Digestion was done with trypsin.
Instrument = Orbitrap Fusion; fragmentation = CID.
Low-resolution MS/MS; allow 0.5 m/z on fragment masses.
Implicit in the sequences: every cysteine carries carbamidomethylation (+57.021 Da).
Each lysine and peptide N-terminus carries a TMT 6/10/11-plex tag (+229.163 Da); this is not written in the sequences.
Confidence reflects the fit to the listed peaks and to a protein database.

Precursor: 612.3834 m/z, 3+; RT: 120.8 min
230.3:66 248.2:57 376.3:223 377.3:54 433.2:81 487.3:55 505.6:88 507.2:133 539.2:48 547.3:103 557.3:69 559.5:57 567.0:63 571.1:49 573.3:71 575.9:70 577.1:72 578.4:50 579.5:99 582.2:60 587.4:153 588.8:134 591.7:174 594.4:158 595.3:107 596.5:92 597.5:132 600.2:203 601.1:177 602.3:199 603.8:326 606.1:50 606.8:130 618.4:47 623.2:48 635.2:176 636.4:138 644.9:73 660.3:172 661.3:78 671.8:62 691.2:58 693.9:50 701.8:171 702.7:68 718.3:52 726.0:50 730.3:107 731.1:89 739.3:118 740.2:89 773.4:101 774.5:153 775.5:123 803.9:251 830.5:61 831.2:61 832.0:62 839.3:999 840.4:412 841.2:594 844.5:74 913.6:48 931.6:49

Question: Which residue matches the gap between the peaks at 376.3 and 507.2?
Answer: They sit 130.9 apart, and that matches methionine (M) (residue mass 131.0).

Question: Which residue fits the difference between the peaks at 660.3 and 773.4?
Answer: With a residue mass of 113.1, leucine or isoleucine (L/I) matches the gap of 113.1.

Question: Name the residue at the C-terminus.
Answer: Residue: lysine (K).

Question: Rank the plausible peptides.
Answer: GFLLLASLRQMK
Posterior probability: 99%

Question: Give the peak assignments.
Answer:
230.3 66 ?
248.2 57 ?
376.3 223 y1
377.3 54 y1+i
433.2 81 ?
487.3 55 ?
505.6 88 ?
507.2 133 y2
539.2 48 ?
547.3 103 b3
557.3 69 ?
559.5 57 ?
567.0 63 ?
571.1 49 ?
573.3 71 ?
575.9 70 ?
577.1 72 ?
578.4 50 ?
579.5 99 ?
582.2 60 ?
587.4 153 ?
588.8 134 y8²⁺
591.7 174 ?
594.4 158 ?
595.3 107 ?
596.5 92 ?
597.5 132 ?
600.2 203 ?
601.1 177 ?
602.3 199 ?
603.8 326 ?
606.1 50 ?
606.8 130 ?
618.4 47 ?
623.2 48 ?
635.2 176 y3
636.4 138 ?
644.9 73 y9²⁺
660.3 172 b4
661.3 78 b4+i
671.8 62 ?
691.2 58 ?
693.9 50 ?
701.8 171 y10²⁺
702.7 68 ?
718.3 52 ?
726.0 50 ?
730.3 107 b11²⁺
731.1 89 ?
739.3 118 ?
740.2 89 ?
773.4 101 b5
774.5 153 ?
775.5 123 ?
803.9 251 ?
830.5 61 ?
831.2 61 ?
832.0 62 ?
839.3 999 ?
840.4 412 ?
841.2 594 ?
844.5 74 b6
913.6 48 ?
931.6 49 b7

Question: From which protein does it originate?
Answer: Thrombospondin-1 (THBS1, P07996), residues 87 to 98.

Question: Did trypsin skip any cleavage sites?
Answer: Number missed: 1, directly after R9.

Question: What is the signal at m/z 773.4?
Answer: Peak at m/z 773.4, assigned b5: the first 5 residues (GFLLL), charge 1+.

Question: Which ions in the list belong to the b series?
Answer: b3, b4, b5, b6, b7 and b11.